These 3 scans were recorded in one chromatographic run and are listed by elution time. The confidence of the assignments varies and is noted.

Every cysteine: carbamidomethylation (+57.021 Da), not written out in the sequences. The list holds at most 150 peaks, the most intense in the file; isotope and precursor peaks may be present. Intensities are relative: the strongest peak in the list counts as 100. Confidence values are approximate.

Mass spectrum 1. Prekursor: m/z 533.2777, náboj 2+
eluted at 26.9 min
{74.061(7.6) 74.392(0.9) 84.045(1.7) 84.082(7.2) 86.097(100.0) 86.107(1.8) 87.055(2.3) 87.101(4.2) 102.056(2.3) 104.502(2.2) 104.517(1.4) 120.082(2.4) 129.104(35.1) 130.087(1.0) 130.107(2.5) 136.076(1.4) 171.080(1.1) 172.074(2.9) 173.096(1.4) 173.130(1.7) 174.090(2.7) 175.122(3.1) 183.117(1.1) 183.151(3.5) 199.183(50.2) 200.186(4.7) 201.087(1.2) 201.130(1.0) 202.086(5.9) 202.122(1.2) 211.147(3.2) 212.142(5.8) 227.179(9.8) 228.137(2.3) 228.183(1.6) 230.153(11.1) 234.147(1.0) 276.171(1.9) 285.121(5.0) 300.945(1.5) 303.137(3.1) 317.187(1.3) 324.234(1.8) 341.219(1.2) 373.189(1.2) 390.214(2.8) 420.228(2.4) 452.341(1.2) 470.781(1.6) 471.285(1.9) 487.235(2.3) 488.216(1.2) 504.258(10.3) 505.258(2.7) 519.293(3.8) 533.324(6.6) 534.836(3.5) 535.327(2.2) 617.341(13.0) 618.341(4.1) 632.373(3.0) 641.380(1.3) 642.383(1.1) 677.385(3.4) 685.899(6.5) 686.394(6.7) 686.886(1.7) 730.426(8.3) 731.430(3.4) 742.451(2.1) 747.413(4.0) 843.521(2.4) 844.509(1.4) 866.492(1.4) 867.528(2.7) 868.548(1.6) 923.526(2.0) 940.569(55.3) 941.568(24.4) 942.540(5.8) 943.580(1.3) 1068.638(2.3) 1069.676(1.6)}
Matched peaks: y1 +R (175.122) | y2 +T (276.171) | y4 +SG (420.228) | y5 +V (519.293) | y6 +I (632.373) | y7 +D (747.413) | b2 +GN (172.074) | imm. T (74.061) | imm. L/I (86.097) | imm. N (87.055) | imm. F (120.082) | imm. L/I iso1 (87.101)
Top candidate: GNFDIVSGTR
ID confidence: 70%

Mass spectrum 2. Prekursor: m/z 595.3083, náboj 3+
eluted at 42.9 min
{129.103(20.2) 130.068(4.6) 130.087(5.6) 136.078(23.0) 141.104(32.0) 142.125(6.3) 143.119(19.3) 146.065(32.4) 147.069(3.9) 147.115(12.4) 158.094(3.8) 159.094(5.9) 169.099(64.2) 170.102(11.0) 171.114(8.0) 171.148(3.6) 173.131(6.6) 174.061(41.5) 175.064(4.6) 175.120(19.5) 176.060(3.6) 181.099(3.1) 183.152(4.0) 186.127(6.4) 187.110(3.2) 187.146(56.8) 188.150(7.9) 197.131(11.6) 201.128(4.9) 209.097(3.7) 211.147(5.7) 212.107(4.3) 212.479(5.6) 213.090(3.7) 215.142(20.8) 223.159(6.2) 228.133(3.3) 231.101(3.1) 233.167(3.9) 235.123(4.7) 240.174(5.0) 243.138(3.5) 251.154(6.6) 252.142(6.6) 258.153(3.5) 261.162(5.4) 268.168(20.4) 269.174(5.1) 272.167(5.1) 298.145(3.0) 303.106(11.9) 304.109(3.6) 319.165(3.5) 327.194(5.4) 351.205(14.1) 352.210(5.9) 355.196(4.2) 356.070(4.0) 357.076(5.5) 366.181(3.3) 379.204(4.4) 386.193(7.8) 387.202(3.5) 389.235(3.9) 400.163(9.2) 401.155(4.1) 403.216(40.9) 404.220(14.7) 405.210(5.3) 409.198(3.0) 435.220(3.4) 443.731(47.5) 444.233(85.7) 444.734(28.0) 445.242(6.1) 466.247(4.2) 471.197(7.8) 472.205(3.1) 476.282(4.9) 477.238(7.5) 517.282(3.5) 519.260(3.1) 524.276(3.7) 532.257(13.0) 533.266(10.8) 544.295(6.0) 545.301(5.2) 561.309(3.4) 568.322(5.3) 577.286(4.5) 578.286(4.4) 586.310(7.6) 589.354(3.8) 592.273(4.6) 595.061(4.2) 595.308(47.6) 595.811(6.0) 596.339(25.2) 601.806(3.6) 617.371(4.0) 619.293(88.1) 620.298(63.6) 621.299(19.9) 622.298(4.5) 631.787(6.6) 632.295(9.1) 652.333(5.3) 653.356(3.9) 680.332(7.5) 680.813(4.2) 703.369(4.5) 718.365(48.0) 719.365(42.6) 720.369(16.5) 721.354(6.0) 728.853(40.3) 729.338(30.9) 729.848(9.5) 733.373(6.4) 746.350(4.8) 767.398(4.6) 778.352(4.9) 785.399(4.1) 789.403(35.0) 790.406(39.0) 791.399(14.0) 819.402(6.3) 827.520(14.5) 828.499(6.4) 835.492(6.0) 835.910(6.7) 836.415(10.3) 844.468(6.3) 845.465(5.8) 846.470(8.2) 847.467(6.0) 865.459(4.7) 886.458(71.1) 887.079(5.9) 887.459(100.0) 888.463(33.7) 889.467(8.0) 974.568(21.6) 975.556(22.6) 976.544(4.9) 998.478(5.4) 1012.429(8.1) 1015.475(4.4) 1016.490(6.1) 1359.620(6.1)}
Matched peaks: y1 +K (147.115) | y3 +GD (319.165) | y5 +GT (477.238) | y6 +N(deam) (592.273) | y9^2+ +YGE (471.197) | y10 +A (1012.429) | y12^2+ +HL (631.787) | y13 +P (1359.620) | y14^2+ +P (728.853) | y15^2+ +I (785.399) | y16^2+ +T (835.910) | b2 +IT (215.142) | b14^2+ (733.373) | b16^2+ +GD (819.402) | y1-H2O (129.103) | y1-NH3 (130.087) | b2-H2O (197.131) | a2 (187.146) | precursor^3+ (595.308) | imm. Y (136.078) | a2 iso1 (188.150) | y16^2+ iso1 (836.415)
Top candidate: ITIPPHLAYGEN(deam)GTGDK
ID confidence: 75%

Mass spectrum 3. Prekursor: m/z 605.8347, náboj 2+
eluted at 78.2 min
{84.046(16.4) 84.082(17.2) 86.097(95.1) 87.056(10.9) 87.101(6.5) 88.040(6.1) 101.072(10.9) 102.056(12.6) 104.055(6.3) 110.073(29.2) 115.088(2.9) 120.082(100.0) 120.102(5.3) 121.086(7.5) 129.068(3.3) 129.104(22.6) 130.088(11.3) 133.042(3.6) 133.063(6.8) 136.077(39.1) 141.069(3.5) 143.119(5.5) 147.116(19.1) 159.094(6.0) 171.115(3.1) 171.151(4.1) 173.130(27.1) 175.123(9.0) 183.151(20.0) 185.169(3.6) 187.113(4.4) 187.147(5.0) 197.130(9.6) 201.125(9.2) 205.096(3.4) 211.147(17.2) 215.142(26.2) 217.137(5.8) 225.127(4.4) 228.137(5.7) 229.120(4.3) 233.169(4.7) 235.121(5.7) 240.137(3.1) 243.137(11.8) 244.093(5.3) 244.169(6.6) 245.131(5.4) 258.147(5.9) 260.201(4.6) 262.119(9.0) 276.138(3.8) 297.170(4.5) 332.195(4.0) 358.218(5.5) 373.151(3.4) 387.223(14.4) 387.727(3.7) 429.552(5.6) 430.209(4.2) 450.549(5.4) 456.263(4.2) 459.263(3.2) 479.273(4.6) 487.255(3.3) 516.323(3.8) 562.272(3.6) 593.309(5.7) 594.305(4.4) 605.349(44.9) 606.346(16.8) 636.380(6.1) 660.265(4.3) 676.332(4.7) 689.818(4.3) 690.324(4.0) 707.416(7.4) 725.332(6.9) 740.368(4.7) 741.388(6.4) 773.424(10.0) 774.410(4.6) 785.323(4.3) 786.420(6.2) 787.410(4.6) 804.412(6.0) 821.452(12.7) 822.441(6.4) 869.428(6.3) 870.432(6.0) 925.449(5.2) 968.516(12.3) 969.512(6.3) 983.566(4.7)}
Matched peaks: y1 +K (147.116) | y2 +I (260.201) | y5 +TQF (636.380) | y6 +A (707.416) | y7 +N (821.452) | y8 +F (968.516) | b2 +EL (243.137) | b6 (676.332) | y1-H2O (129.104) | y1-NH3 (130.088) | y7-NH3 (804.412) | b2-H2O (225.127) | a1 (102.056) | a2 (215.142) | imm. E-H2O (84.046) | imm. K-NH3 (84.082) | imm. L/I (86.097) | imm. N (87.056) | imm. Q (101.072) | imm. F (120.082) | imm. L/I iso1 (87.101) | imm. F iso1 (121.086) | y8 iso1 (969.512)
Top candidate: ELFNATQFIK
ID confidence: 85%

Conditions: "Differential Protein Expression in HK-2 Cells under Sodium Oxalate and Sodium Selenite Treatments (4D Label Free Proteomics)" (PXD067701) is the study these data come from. Taxonomy: Homo sapiens. Sample details: strain: HK-2; material: cells. The proteins underwent trypsin digestion. Acquired on Q Exactive with HCD.